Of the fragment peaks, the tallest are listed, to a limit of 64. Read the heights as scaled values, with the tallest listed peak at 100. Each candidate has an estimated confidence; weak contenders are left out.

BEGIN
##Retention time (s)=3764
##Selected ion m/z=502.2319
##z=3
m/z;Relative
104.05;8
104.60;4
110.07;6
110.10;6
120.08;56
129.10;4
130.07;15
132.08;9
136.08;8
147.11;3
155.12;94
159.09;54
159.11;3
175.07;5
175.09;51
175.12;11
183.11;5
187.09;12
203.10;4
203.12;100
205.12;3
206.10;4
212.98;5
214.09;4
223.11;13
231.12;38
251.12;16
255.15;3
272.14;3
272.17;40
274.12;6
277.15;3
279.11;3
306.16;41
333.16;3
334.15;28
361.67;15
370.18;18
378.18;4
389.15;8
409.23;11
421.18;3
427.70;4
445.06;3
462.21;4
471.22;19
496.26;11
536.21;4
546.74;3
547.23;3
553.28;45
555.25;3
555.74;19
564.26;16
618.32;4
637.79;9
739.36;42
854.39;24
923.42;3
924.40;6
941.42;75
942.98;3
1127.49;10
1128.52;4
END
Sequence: VMFWSDWGSHPR - 99%
Precursor mass error: +1.4 ppm; Share of listed intensity explained: 72%; Bond coverage: 10 of 11; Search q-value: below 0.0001; Protein match: Low-density lipoprotein receptor-related protein 2 (LRP2, F1N6H1); Position in protein: 1567-1578; Protein's organism: Bos taurus; Neutral mass: 1503.674 Da
Peaks accounted for: 104.05 Imm-M, 110.07 Imm-H, 120.08 Imm-F, 159.09 Imm-W, 175.12 y1, 203.12 a2, 205.12 y3++, 231.12 b2, 251.12 int MF-CO, 255.15 y2-NH3, 272.17 y2, 274.12 int WS, 277.15 y5++, 279.11 int MF, 306.16 int FW-CO, 334.15 int FW, 361.67 y6-NH3++, 370.18 y6++, 378.18 b3, 389.15 int WSD, 409.23 y3, 427.70 y7++, 462.21 y8-H2O++, 471.22 y8++, 496.26 y4, 536.21 int FWSD, 553.28 y5, 555.25 y9-H2O++, 555.74 y9-NH3++, 637.79 y10++, 739.36 y6, 854.39 y7, 923.42 y8-H2O, 924.40 y8-NH3, 941.42 y8, 1127.49 y9

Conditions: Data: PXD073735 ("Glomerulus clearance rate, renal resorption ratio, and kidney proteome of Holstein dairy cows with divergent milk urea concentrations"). Taxon: Bos taurus. Sample details: strain: German Holstein; material: kidney cortex and medulla; medium: total mixed ration, 15% crude protein. Digest: trypsin. Instrument for these spectra: Q Exactive HF.